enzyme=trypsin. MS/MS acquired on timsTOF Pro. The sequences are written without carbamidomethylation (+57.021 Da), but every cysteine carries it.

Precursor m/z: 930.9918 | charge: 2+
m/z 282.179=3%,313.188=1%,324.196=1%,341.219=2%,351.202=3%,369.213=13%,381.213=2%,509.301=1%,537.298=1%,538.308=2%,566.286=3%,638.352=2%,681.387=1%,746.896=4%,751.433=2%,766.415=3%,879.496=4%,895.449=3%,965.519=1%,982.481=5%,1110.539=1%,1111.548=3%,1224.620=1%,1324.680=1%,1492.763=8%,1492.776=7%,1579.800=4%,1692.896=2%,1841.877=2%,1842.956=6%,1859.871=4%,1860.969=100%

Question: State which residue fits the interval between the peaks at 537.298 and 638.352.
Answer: A residue mass of 101.048, that of threonine (T), matches the observed gap of 101.054.

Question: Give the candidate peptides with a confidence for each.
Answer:
  PALSPATLQSESLGQSFK (0.99)

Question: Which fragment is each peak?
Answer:
* 381.213 = y_3
* 566.286 = y_5
* 766.415 = y_7
* 895.449 = y_8
* 982.481 = y_9
* 1110.539 = y_10
* 1324.680 = y_12
* 1492.763 = y_14
* 746.896 = y_14^2
* 1579.800 = y_15
* 1692.896 = y_16
* 282.179 = b_3
* 369.213 = b_4
* 537.298 = b_6
* 638.352 = b_7
* 751.433 = b_8
* 879.496 = b_9
* 351.202 = b_4-H2O
* 341.219 = a_4
* 1860.969 = precursor